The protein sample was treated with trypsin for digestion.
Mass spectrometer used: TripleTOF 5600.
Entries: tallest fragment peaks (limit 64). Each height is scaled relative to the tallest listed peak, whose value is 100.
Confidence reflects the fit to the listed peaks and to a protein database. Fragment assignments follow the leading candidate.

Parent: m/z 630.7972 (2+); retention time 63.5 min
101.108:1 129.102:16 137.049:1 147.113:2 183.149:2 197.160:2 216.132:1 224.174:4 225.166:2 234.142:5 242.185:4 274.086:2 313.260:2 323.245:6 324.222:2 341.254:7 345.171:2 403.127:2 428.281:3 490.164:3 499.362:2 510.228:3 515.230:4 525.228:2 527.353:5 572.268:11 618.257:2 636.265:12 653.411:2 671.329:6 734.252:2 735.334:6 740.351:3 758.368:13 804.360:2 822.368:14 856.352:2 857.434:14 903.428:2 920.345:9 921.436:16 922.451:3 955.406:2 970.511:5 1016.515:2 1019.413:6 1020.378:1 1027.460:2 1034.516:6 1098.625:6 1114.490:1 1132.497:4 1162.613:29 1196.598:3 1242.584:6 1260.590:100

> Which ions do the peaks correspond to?
1260.590 [p], 129.102 [y1-18], 921.436 [y9-98], 822.368 [y8-98], 636.265 [y6-98], 920.345 [y8], 341.254 [b3], 1034.516 [y10-98], 1019.413 [y9], 323.245 [b3-18], 735.334 [y7-98], 234.142 [y2], 527.353 [b5], 242.185 [b2], 224.174 [b2-18], 1132.497 [y10], 428.281 [b4], 510.228 [y4], 499.362 [a5], 1027.460 [b9], 1016.515 [b10-98], 313.260 [a3], 653.411 [b7-98], 734.252 [y6], 345.171 [y3-18], 147.113 [y1], 856.352 [y8-64], 101.108 [a1], 216.132 [y2-18], 1114.490 [b10]

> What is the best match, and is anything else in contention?
KLVSVGS(ph)M(ox)ESK [98%]

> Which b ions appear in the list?
b2, b3, b4, b5, b9 and b10.

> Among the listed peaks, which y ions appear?
y1, y2, y4, y6, y8, y9 and y10.

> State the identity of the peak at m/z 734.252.
The peak at m/z 734.252 is the ion y6, which here means the last 6 residues (GSMESK), charge 1+.